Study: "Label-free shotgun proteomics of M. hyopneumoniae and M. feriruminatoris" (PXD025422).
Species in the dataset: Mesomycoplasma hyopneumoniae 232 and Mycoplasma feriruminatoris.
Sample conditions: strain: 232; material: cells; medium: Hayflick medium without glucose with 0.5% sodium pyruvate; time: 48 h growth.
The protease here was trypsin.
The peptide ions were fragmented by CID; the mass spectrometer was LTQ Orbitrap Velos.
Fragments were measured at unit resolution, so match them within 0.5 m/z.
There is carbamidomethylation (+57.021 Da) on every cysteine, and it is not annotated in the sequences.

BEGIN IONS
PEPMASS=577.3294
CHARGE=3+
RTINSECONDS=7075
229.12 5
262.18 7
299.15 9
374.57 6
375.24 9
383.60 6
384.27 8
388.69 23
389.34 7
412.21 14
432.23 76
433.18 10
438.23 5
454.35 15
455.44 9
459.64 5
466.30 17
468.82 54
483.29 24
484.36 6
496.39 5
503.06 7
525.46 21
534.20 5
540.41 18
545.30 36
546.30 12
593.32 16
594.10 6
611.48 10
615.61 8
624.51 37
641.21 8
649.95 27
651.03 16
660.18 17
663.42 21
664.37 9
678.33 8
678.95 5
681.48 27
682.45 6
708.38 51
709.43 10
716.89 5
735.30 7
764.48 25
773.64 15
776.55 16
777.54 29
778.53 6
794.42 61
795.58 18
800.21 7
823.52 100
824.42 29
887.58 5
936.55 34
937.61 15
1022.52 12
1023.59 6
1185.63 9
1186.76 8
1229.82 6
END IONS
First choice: LANIAPTILDYLGLDK
Confidence: 99%
Mods: none
Formula: C80H132N18O24
Monoisotopic mass: 1728.9662 Da
Mass error: +0.1 ppm
Backbone bonds with an ion: 12 of 15
Protein: 2,3-bisphosphoglycerate-independent phosphoglycerate mutase (gpmI, Q5ZZU2)
Taxon: Mesomycoplasma hyopneumoniae
Measured neutral mass: 1728.966 Da
Residues the ladder does not order: L1-A2, P6-T7, D15-K16
Annotation: 262.18: y(2)+, 375.24: y(3)+, 432.23: y(4)+, 545.30: y(5)+, 708.38: y(6)+, 823.52: y(7)+, 936.55: y(8)+, 468.82: y(8)++, 525.46: y(9)++, 624.51: y(11)++, 660.18: y(12)++, 716.89: y(13)++, 773.64: y(14)++, 299.15: b(3)+, 412.21: b(4)+, 483.29: b(5)+, 681.48: b(7)+, 794.42: b(8)+, 454.35: b(9)++, 1022.52: b(10)+, 1185.63: b(11)+, 593.32: b(11)++, 649.95: b(12)++, 678.33: b(13)++, 764.48: y(14)-H2O++, 466.30: b(5)-NH3+, 663.42: b(7)-H2O+, 388.69: b(8)-H2O++, 384.27: a(4)+, 433.18: y(4)+ 13C, 484.36: b(5)+ 13C, 546.30: y(5)+ 13C, 682.45: b(7)+ 13C, 709.43: y(6)+ 13C, 795.58: b(8)+ 13C, 824.42: y(7)+ 13C, 937.61: y(8)+ 13C, 1023.59: b(10)+ 13C, 1186.76: b(11)+ 13C